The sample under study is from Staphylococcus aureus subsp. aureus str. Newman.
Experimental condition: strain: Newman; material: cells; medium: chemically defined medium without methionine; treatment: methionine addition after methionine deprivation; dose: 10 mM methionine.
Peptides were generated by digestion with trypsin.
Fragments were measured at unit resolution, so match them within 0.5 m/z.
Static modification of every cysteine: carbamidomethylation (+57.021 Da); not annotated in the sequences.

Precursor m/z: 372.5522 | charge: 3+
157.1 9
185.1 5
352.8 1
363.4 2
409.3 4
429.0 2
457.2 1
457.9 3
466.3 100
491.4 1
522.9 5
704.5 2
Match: AININVDTKK
Match probability: 99%
Modified residues: none | Elemental formula: C48H86N14O16 | Calculated monoisotopic mass: 1114.6346 Da | Precursor mass error: +0.1 ppm | Matched intensity: 94% | Observed mass: 1114.635 Da | Residues whose order the peaks leave open: N5-V6, D7-K10
Peaks accounted for: 157.1 = a2 | 185.1 = b2 | 409.3 = y7^2 | 466.3 = y8^2 | 491.4 = y4 | 522.9 = y9^2 | 704.5 = y6